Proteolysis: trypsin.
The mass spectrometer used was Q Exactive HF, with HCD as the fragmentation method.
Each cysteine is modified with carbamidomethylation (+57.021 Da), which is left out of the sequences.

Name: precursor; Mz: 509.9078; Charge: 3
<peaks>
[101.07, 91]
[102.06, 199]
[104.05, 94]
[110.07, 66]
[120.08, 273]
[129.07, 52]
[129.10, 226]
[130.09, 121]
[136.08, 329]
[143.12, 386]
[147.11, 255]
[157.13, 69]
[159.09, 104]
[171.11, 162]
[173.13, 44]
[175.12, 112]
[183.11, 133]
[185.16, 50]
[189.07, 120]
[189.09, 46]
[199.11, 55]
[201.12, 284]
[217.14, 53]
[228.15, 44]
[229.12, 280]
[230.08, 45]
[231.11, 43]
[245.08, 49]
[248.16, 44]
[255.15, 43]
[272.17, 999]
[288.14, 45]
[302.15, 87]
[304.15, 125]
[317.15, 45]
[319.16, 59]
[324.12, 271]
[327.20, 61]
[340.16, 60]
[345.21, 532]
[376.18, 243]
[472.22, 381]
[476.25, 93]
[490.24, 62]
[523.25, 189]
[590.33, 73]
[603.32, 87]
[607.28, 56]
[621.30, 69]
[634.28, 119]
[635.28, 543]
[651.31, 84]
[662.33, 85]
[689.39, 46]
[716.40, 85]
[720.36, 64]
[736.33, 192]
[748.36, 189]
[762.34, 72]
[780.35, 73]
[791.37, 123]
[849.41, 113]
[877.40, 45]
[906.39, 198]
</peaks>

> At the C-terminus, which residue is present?
Lysine, written K.

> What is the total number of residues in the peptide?
The peptide is 13 residues long.

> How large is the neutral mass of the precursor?
1526.702 Da, i.e. (m/z − 1.00728) × 3.

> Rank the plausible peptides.
AREDYLEQFGGDK [99%]

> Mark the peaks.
{"b(5)": 635.28, "b(4)": 472.22, "immonium Y": 136.08, "immonium F": 120.08, "y(1)": 147.11, "y(4)": 376.18, "y(1)-H2O": 129.10, "immonium E": 102.06, "b(6)": 748.36, "y(5)": 523.25, "y(1)-NH3": 130.09, "y(6)-NH3": 634.28, "immonium Q": 101.07, "y(6)": 651.31, "y(7)": 780.35, "y(7)-H2O": 762.34, "b(3)-NH3": 340.16, "y(3)": 319.16, "a(5)": 607.28, "y(6)-H2O(2+)": 317.15, "int GGD": 230.08, "b(2)": 228.15}
Likely also present: MGILLSNNR/2 at m/z 509.28, with y(1) 175.12, b(2) 189.07, b(3) 302.15, y(4) 490.24, y(5) 603.32, y(6) 716.40